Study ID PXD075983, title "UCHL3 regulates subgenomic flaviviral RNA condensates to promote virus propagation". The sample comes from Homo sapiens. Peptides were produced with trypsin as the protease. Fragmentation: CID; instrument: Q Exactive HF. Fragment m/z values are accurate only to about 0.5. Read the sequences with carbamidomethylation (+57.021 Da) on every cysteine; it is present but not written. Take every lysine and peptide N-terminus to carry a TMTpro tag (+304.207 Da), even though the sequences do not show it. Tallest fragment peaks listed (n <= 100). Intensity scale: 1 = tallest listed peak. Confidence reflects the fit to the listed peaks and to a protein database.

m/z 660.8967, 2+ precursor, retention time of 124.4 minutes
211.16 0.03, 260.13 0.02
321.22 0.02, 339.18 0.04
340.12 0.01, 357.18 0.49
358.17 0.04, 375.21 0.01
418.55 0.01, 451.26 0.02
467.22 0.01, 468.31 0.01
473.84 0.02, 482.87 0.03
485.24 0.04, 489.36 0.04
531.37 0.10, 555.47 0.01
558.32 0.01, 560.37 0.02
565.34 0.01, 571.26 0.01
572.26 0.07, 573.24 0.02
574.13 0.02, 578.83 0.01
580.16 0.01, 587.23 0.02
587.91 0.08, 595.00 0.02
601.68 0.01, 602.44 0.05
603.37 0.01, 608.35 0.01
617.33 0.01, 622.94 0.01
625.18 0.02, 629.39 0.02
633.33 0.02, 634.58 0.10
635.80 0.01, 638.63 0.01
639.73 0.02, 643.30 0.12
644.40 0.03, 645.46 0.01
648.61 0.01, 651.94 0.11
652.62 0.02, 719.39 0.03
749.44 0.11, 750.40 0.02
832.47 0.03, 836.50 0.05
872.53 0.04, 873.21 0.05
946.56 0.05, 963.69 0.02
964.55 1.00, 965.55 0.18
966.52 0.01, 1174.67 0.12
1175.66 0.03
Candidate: AILFSQPLQ
Est. probability: 0.99
Next best: none
Calculated monoisotopic mass: 1319.7774 Da
Error: +1.1 ppm
Matched intensity: 70%
Backbone bonds with an ion: 6 of 8
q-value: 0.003
Protein: NHL repeat-containing protein 2 (NHLRC2, Q8NBF2)
Organism: Homo sapiens
Residues whose order the peaks leave open: A1-I2, P7-L8
Peak labels: y3-H2O+ 339.18, y3+ 357.18, y3+ M+1 358.17, y4+ 485.24, b2+ 489.36, y5+ 572.26, y5+ M+1 573.24, b3+ 602.44, b3+ M+1 603.37, precursor-H2O++ 651.94, y6+ 719.39, b4+ 749.44, b4+ M+1 750.40, y7+ 832.47, b5+ 836.50, b6-H2O+ 946.56, b6+ 964.55, b6+ M+1 965.55, b8+ 1174.67, b8+ M+1 1175.66